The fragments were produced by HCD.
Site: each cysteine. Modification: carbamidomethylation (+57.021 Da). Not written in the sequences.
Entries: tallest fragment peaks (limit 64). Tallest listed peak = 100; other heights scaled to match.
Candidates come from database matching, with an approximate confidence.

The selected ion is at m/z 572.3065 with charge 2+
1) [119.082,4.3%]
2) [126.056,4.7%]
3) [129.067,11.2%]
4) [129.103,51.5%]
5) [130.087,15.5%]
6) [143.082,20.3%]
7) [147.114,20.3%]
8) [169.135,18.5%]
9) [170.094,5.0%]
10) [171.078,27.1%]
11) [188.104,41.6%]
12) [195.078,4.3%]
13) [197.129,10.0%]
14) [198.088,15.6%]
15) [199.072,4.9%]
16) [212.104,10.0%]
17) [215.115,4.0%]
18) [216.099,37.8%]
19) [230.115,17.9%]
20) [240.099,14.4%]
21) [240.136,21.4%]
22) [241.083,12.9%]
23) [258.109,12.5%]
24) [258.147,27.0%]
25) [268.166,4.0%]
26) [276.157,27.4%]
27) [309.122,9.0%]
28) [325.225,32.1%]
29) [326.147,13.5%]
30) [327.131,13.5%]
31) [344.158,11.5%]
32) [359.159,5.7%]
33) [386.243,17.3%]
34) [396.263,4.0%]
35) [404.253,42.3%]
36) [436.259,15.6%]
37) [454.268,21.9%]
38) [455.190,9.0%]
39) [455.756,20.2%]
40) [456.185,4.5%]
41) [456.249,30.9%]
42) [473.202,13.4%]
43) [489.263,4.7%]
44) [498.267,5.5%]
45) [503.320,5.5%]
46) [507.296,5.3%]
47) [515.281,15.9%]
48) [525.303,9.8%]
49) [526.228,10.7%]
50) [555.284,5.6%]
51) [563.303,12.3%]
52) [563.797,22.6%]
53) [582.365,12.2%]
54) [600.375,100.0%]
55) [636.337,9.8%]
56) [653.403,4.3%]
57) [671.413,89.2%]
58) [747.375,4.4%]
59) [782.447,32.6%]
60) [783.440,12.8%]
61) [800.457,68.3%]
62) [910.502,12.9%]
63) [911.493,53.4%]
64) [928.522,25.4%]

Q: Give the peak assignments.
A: 129.103 (y1-H2O); 130.087 (y1-NH3); 147.114 (y1); 169.135 (PV-CO internal); 188.104 (a2); 197.129 (PV internal); 198.088 (b2-H2O); 199.072 (b2-NH3); 212.104 (TQ-H2O internal); 216.099 (b2); 230.115 (TQ internal); 240.099 (QE-H2O internal); 258.109 (QE internal); 258.147 (y2-H2O); 268.166 (APV internal); 276.157 (y2); 325.225 (PVK internal); 326.147 (b3-H2O); 327.131 (b3-NH3); 344.158 (b3); 359.159 (TQE internal); 386.243 (y3-H2O); 396.263 (APVK internal); 404.253 (y3); 454.268 (PVKE internal); 455.190 (b4-H2O); 455.756 (y8-H2O^2); 456.249 (y8-NH3^2); 473.202 (b4); 503.320 (y4); 515.281 (y9^2); 526.228 (b5-H2O); 563.303 (parent-H2O^2); 563.797 (parent-NH3^2); 582.365 (y5-H2O); 600.375 (y5); 653.403 (y6-H2O); 671.413 (y6); 782.447 (y7-H2O); 800.457 (y7); 910.502 (y8-H2O); 911.493 (y8-NH3); 928.522 (y8)

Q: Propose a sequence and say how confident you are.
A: NTQEAPVKEK (0.99)

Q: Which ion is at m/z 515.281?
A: m/z: 515.281 | Ion: y9^2 | Description: the last 9 residues (TQEAPVKEK), charge 2+

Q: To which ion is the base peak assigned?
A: The annotation at m/z 600.375 is y5, which stands for the last 5 residues (PVKEK), charge 1+.